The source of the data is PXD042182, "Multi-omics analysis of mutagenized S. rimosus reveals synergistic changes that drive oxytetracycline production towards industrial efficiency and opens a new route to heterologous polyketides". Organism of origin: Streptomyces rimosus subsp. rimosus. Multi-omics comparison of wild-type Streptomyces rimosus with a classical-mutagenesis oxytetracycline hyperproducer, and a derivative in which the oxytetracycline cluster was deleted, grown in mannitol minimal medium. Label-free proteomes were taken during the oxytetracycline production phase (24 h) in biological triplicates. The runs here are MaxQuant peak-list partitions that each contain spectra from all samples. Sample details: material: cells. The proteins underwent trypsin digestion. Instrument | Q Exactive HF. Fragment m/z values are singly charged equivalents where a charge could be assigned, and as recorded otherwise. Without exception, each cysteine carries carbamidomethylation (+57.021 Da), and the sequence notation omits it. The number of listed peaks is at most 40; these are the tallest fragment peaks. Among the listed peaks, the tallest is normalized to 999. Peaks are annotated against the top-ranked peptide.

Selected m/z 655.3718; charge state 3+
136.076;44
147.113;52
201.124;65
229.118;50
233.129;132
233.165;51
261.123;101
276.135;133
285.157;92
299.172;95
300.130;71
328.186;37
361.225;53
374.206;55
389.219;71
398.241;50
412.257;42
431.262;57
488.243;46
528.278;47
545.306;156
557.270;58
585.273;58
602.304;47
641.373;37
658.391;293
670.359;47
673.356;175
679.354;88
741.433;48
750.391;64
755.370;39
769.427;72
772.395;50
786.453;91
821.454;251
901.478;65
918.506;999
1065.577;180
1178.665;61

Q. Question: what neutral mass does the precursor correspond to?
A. 1963.094 Da, i.e. (m/z − 1.00728) × 3.

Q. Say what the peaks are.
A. y1 +K (147.113), y4 +NAV (431.262), y5 +N (545.306), y6 +L (658.391), y7 +Y (821.454), y8 +P (918.506), y9 +F (1065.577), y10 +L (1178.665), b3 +AGF (276.135), b4 +I (389.219), b8 (786.453), y5-NH3 (528.278), y8-NH3 (901.478), b8-NH3 (769.427), a4 (361.225), int PY-CO (233.129), int PY (261.123), int VNA (285.157), int NAL (299.172), int NNA (300.130), int PYL (374.206), int IVNA (398.241), int NALL (412.257), imm(Y) (136.076)

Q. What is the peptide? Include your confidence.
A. AGFIVNALLFPYLNNAVK
How sure: near certain, 99%

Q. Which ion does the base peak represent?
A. That's y8 at m/z 918.506, in other words the last 8 residues (PYLNNAVK), charge 1+.

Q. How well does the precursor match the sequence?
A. From the calculated m/z, 655.3716, an error of +0.2 ppm follows.

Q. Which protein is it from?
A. 3-hydroxybutyryl-CoA dehydrogenase (mmgB1, A0ABY3YV66), residues 520 to 537.